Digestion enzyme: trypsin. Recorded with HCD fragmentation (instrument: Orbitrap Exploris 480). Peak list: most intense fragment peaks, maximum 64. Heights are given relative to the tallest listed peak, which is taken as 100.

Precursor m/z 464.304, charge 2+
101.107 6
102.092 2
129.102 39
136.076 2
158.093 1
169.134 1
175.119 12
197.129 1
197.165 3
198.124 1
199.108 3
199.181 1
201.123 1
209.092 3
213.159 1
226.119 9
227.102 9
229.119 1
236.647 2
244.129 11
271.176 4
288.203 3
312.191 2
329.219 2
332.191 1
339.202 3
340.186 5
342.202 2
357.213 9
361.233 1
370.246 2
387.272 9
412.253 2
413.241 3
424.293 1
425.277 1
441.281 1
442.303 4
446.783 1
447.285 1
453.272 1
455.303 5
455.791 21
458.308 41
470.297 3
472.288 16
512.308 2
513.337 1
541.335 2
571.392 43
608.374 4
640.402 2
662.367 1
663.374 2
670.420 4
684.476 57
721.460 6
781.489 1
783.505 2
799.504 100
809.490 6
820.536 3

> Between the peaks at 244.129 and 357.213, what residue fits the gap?
A residue mass of 113.084, that of leucine or isoleucine (L/I), matches the observed gap of 113.084.

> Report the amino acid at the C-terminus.
Arginine, R.

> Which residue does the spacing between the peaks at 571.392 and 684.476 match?
Peak-to-peak difference 113.084; matches leucine or isoleucine (L/I), residue mass 113.084.

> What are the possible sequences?
KDLLAVLR
Probability: 99%
Other candidates: none found

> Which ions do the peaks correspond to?
  175.119 y1
  288.203 y2
  387.272 y3
  458.308 y4
  571.392 y5
  684.476 y6
  799.504 y7
  244.129 b2
  357.213 b3
  470.297 b4
  541.335 b5
  640.402 b6
  158.093 y1-NH3
  370.246 y3-NH3
  441.281 y4-NH3
  781.489 y7-H2O
  226.119 b2-H2O
  227.102 b2-NH3
  339.202 b3-H2O
  340.186 b3-NH3
  453.272 b4-NH3
  312.191 b6-NH3(2+)
  101.107 a1
  329.219 a3
  442.303 a4
  513.337 a5
  455.791 parent-NH3(2+)
  201.123 int DL-CO
  213.159 int VL
  229.119 int DL
  342.202 int DLL
  413.241 int DLLA

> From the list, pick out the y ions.
y1, y2, y3, y4, y5, y6 and y7.

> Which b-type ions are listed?
b2, b3, b4, b5 and b6.

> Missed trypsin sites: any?
After K1; 1 in total.

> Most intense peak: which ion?
Identity of m/z 799.504: y7 - the last 7 residues (DLLAVLR), charge 1+.